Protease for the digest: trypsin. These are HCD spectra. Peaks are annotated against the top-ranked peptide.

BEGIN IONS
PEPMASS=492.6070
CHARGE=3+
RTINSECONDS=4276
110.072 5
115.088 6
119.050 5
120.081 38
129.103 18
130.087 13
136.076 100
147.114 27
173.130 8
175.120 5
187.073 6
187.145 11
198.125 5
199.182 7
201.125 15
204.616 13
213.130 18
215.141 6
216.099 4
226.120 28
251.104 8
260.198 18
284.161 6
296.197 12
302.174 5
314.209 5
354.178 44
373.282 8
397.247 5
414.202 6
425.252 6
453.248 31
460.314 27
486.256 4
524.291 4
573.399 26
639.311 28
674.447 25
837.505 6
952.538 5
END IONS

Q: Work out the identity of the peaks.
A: 147.114 is y1+ +K; 260.198 is y2+ +L; 373.282 is y3+ +L; 187.145 is y3++; 460.314 is y4+ +S; 573.399 is y5+ +L; 674.447 is y6+ +T; 837.505 is y7+ +Y; 952.538 is y8+ +D; 226.120 is b2+ +PQ; 354.178 is b3+ +Q; 453.248 is b4+ +V; 639.311 is b6+ +AD; 129.103 is y1-H2O+; 130.087 is y1-NH3+; 198.125 is a2+; 425.252 is a4+; 173.130 is LS-CO internal; 187.073 is AD internal; 201.125 is LS internal; 215.141 is TL internal; 284.161 is TLS-H2O internal; 296.197 is LSL-H2O internal; 302.174 is TLS internal; 314.209 is LSL internal; 414.202 is QVAD internal; 136.076 is imm Y

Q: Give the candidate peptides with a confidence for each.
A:
1. PQQVADYTLSLLK (prob. 99%)

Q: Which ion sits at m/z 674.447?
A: m/z 674.447 is due to y6+, that is, the last 6 residues (TLSLLK), charge 1+.

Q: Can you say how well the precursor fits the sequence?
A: A theoretical m/z of 492.6083 puts the error at -2.7 ppm.

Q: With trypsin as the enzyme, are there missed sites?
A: None present.